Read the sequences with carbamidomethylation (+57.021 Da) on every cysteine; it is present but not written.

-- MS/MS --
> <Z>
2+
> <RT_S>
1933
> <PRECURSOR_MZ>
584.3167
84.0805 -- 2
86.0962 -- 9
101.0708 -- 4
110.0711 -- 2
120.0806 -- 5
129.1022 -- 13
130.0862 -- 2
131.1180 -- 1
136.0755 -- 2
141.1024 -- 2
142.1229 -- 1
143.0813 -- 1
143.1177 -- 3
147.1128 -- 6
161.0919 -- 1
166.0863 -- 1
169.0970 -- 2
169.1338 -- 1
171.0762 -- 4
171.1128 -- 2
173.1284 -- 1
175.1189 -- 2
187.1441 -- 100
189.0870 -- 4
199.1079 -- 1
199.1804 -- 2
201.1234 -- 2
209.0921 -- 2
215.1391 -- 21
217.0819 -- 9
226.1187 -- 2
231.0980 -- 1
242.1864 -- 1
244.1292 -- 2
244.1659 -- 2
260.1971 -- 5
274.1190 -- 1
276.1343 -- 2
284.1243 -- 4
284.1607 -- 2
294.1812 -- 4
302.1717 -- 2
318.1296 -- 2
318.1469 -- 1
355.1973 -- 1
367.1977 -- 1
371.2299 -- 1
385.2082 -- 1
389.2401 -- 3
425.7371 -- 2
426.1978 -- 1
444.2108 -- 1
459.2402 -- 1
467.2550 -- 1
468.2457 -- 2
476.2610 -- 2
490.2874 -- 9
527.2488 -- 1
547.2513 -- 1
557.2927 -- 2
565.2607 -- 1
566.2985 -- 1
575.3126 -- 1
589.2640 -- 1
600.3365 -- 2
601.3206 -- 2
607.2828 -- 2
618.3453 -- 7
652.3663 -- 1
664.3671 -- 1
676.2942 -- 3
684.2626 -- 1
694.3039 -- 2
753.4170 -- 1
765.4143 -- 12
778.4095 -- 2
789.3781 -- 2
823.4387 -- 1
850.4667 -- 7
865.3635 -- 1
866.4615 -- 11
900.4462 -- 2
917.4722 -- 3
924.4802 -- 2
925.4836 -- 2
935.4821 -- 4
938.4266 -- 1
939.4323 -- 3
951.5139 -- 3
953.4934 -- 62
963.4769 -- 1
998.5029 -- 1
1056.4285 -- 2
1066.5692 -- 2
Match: TLSTFQTELK
Match confidence: 99%
Formula: C52H86N12O18
Precursor error: +0.5 ppm
Share of listed intensity explained: 73%
Stretches of unproven order: none
Explained peaks:
84.08 imm K-17
86.10 imm L/I
101.07 imm Q
120.08 imm F
129.10 y_1-18
130.09 y_1-17
147.11 y_1
161.09 internal ST-28
171.08 internal ST-18
173.13 internal LS-28
187.14 a_2
189.09 internal ST
201.12 internal LS
215.14 b_2
231.10 internal TE
242.19 y_2-18
260.20 y_2
276.13 internal FQ
284.16 b_3-18
302.17 b_3
371.23 y_3-18
385.21 b_4-18
389.24 y_3
468.25 y_8-18(2+)
490.29 y_4
575.31 precursor-18(2+)
600.34 y_5-18
601.32 y_5-17
618.35 y_5
765.41 y_6
866.46 y_7
935.48 y_8-18
953.49 y_8
1066.57 y_9

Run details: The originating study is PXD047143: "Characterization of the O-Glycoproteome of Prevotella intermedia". The sample comes from Prevotella intermedia ATCC 25611 = DSM 20706. Experimental condition: strain: ATCC 25611. Proteins were cut into peptides with trypsin. Acquired on Orbitrap Fusion Lumos.